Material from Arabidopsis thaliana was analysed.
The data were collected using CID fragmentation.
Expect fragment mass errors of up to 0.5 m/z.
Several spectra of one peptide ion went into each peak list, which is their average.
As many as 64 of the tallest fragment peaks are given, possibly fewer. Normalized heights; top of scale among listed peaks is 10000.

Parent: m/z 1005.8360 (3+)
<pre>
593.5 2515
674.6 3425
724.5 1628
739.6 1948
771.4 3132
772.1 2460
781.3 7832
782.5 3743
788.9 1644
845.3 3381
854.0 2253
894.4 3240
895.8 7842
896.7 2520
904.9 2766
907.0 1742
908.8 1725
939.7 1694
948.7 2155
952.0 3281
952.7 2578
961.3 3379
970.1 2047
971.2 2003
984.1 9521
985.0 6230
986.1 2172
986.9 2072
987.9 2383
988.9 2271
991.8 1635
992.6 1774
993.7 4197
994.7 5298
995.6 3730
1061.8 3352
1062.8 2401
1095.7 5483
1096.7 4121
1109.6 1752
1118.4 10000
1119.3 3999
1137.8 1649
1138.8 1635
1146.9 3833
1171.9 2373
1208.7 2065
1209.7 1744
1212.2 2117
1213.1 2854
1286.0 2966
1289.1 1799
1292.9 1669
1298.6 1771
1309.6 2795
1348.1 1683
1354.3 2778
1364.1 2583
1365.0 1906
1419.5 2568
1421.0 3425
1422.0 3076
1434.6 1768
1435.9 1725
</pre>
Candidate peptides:
1. (itraq8)-QLQPHEYNSGTFTLSNLGMFGVDR: confident
PTMs: an iTRAQ 8-plex tag on the N-terminus; Chemical formula: C126[13C]7H203N36[15N]O41S; Theoretical neutral mass: 3014.4863 Da; Intensity explained: 33%; Bonds covered: 10 of 23; Protein match: Dihydrolipoyllysine-residue acetyltransferase component 4 of pyruvate dehydrogenase complex, chloroplastic (LTA2, Q9SQI8); Species: Arabidopsis thaliana
Ion assignments: 1118.4 is b17++, 781.3 is y7, 1146.9 is b18++, 782.5 is y7 isotope, 1421.0 is b23++, 961.3 is b14++, 1061.8 is b16++, 952.0 is b14-H2O++, 894.4 is y8, 771.4 is b4, 1309.6 is y12, 904.9 is b13++, 1364.1 is b22++, 854.0 is b12++, 1212.2 is b19++, 1208.7 is y11, 1209.7 is y11 isotope, 1137.8 is b18-H2O++